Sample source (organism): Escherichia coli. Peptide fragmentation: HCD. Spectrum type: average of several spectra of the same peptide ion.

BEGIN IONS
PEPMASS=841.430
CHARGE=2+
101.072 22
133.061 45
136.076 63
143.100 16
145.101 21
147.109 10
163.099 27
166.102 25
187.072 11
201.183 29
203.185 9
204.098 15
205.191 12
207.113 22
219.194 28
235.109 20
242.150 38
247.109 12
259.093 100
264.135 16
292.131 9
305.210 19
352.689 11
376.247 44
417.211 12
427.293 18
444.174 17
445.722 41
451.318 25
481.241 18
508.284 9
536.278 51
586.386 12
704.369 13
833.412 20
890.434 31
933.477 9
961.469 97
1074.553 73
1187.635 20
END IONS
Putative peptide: (itraq8)-AC(cam)PAEGAIIQYAN
Posterior probability: 99%
Lower-ranked matches: none
Elemental formula: C66[13C]7H116N19[15N]O23S
Backbone bonds with an ion: 10 of 12
Protein: Formate dehydrogenase-O iron-sulfur subunit (fdoH, P0AAJ5)
Position in protein: 111-123
Order not shown by the fragments: P3-A4, Q10-Y11
Annotated peaks:
961.469	b7
1074.553	b8
136.076	immonium Y
536.278	b2
133.061	y1
376.247	b1
242.150	internal-IQ
890.434	b6
207.113	internal-YA-CO
101.072	immonium Q
833.412	b5
235.109	internal-YA
1187.635	b9
305.210	cleaved tag
264.135	internal-QY-CO
204.098	y2
704.369	b4
187.072	y2-NH3
292.131	internal-QY
933.477	a7
508.284	a2